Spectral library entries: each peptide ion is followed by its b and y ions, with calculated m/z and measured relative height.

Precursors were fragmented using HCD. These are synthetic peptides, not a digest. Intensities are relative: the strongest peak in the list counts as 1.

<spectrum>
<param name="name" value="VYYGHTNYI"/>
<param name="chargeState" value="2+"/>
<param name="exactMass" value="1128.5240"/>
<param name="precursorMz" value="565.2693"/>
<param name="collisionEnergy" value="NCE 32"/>
<mzs>132.102 263.139 295.165 418.190 620.283 647.315 704.336 721.330 835.373 867.400 998.437 1030.463</mzs>
<intensities>0.53 0.52 0.31 0.06 0.11 0.28 0.27 0.17 0.43 1.00 0.23 0.28</intensities>
<ann>"y(1)" "b(2)" "y(2)" "b(7)++" "b(5)" "y(5)" "y(6)" "b(6)" "b(7)" "y(7)" "b(8)" "y(8)"</ann>
</spectrum>

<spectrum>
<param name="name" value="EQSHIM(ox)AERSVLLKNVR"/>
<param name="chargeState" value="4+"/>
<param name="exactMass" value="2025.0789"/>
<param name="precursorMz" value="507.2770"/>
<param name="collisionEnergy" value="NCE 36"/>
<mzs>175.119 258.108 258.666 274.187 315.208 371.750 388.230 405.251 428.930 477.942 482.199 515.636 516.325 542.851 561.323 590.333 595.283 607.372 629.409 642.804 642.891 699.346 716.409 742.493 772.951 928.594</mzs>
<intensities>0.31 0.05 0.10 0.17 0.07 0.02 1.00 0.01 0.03 0.02 0.02 0.04 0.78 0.05 0.13 0.15 0.02 0.03 0.31 0.02 0.16 0.01 0.20 0.10 0.20 0.03</intensities>
<ann>"y(1)" "b(2)" "y(4)++" "y(2)" "y(5)++" "y(6)++" "y(3)" "y(10)+++" "y(11)+++" "y(12)+++" "b(4)" "y(13)+++" "y(4)" "y(9)++" "y(14)+++" "y(15)+++" "b(5)" "y(10)++" "y(5)" "b(11)++" "y(11)++" "b(12)++" "y(12)++" "y(6)" "y(13)++" "y(8)"</ann>
</spectrum>

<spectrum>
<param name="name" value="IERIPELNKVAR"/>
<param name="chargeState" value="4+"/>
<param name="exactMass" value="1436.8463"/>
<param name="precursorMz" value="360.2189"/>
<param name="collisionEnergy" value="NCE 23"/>
<mzs>175.119 200.121 237.163 246.156 256.663 294.185 309.519 345.224 350.727 399.247 415.248 442.261 463.775 473.319 512.319 587.362 700.446 738.414</mzs>
<intensities>0.01 0.01 0.01 0.07 0.02 0.02 0.05 0.08 0.05 0.15 0.02 1.00 0.15 0.03 0.03 0.03 0.01 0.02</intensities>
<ann>"y(1)" "b(3)++" "y(4)++" "y(2)" "b(4)++" "y(5)++" "y(8)+++" "y(3)" "y(6)++" "y(10)+++" "y(7)++" "y(11)+++" "y(8)++" "y(4)" "b(4)" "y(5)" "y(6)" "b(6)"</ann>
</spectrum>

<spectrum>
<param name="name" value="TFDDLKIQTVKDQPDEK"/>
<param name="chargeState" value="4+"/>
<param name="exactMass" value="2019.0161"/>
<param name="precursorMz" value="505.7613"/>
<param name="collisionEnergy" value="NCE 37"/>
<mzs>147.113 244.621 249.123 276.155 364.150 391.182 430.211 476.928 479.177 479.746 488.235 514.623 530.269 552.965 591.307 594.299 616.294 640.330 650.841 714.888 731.321 771.430 815.428 828.944 859.416 886.457 958.484 961.499 1059.532 1187.590 1300.674</mzs>
<intensities>0.49 0.03 0.29 1.00 0.07 0.15 0.13 0.05 0.05 0.04 0.96 0.09 0.08 0.07 0.13 0.13 0.19 0.03 0.27 0.28 0.45 0.05 0.05 0.03 0.43 0.04 0.13 0.03 0.20 0.07 0.05</intensities>
<ann>"y(1)" "y(4)++" "b(2)" "y(2)" "b(3)" "y(3)" "y(7)++" "y(12)+++" "b(4)" "y(8)++" "y(4)" "y(13)+++" "y(9)++" "y(14)+++" "y(15)+++" "y(10)++" "y(5)" "y(16)+++" "y(11)++" "y(12)++" "y(6)" "y(13)++" "b(14)++" "y(14)++" "y(7)" "y(15)++" "y(8)" "b(8)" "y(9)" "y(10)" "y(11)"</ann>
</spectrum>

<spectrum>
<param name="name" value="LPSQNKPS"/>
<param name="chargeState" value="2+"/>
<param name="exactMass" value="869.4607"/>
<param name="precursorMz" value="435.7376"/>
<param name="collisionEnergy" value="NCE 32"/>
<mzs>203.103 211.144 331.198 379.196 426.235 445.241 573.299 660.331 668.373 757.384</mzs>
<intensities>0.34 0.08 0.06 1.00 0.01 0.08 0.08 0.45 0.03 0.18</intensities>
<ann>"y(2)" "b(2)" "y(3)" "y(7)++" "b(4)" "y(4)" "y(5)" "y(6)" "b(6)" "y(7)"</ann>
</spectrum>

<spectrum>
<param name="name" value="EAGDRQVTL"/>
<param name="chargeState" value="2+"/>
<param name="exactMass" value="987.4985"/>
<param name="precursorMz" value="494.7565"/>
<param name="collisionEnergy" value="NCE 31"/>
<mzs>132.102 201.087 233.150 616.378 657.295 731.405 756.363 788.426 857.411 859.463</mzs>
<intensities>0.65 0.10 1.00 0.20 0.28 0.30 0.64 0.82 0.39 0.15</intensities>
<ann>"y(1)" "b(2)" "y(2)" "y(5)" "b(6)" "y(6)" "b(7)" "y(7)" "b(8)" "y(8)"</ann>
</spectrum>